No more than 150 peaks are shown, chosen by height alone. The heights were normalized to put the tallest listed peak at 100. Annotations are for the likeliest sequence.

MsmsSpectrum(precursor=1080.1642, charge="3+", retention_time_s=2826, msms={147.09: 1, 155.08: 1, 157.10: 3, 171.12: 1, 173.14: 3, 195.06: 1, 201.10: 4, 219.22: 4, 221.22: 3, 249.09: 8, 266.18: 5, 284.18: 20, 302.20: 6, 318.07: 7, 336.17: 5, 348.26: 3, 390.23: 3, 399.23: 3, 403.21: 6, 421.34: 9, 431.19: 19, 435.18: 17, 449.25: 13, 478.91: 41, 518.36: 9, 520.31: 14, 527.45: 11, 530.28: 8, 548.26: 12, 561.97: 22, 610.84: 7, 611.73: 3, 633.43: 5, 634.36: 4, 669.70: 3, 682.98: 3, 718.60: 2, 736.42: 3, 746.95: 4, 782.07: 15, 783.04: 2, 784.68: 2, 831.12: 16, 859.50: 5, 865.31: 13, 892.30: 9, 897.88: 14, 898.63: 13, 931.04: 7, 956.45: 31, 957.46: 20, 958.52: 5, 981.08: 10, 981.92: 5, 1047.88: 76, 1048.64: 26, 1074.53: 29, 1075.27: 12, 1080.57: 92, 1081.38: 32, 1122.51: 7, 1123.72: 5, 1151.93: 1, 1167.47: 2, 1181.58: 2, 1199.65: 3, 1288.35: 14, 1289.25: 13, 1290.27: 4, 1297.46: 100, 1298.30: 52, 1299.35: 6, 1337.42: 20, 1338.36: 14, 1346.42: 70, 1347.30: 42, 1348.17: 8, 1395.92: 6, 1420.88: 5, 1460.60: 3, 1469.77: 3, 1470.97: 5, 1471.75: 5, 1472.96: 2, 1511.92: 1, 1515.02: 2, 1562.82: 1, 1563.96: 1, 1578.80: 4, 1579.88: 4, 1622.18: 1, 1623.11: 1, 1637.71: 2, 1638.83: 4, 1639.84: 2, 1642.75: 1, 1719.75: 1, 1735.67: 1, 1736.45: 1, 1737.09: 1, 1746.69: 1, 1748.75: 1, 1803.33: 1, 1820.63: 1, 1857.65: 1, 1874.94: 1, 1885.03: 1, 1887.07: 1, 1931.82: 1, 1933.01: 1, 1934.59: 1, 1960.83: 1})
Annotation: 518.36 [y4] | 633.43 [y5] | 859.50 [y7] | 956.45 [y8] | 478.91 [y8²⁺] | 610.84 [y10²⁺] | 682.98 [y12²⁺] | 746.95 [y14²⁺] | 831.12 [y16²⁺] | 1297.46 [y24²⁺] | 1346.42 [y25²⁺] | 897.88 [y25³⁺] | 1395.92 [y26²⁺] | 931.04 [y26³⁺] | 201.10 [b2] | 302.20 [b3] | 449.25 [b4] | 548.26 [b5] | 1578.80 [b14] | 1874.94 [b18] | 1122.51 [y10-H3PO4] | 561.97 [y10-H3PO4²⁺] | 1562.82 [y16-H3PO4] | 1470.97 [y28-H3PO4²⁺] | 981.08 [y28-H3PO4³⁺] | 284.18 [b3-H2O] | 431.19 [b4-H2O] | 530.28 [b5-H2O] | 173.14 [a2] | 520.31 [a5] | 421.34 [a4 or y7-H2O²⁺] | 782.07 [y16-H3PO4²⁺ or y15²⁺] | 1047.88 [prec-H3PO4³⁺] | 1074.53 [prec-H2O³⁺] | 957.46 [y8 isotope] | 1563.96 [y16-H3PO4 isotope] | 1579.88 [b14 isotope]
Ranked matches:
1. LSTFVPYQDRGGQEPAGAGSPS[+79.9663]PPEDRNTK - 95%
Modified residues: phosphorylation on S22; Molecular formula: C135H209N40O51P; Calculated mass: 3237.4728 Da; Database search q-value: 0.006; Protein's organism: Mus musculus; Neutral mass: 3237.471 Da

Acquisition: The sample derives from Mus musculus. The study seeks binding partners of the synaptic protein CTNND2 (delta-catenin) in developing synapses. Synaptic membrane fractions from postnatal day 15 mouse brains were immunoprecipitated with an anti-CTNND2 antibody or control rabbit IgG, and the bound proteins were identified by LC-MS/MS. Proteins were cut into peptides with trypsin. Spectra from Orbitrap Fusion, fragmentation method HCD. Fragment tolerance: 0.5 m/z.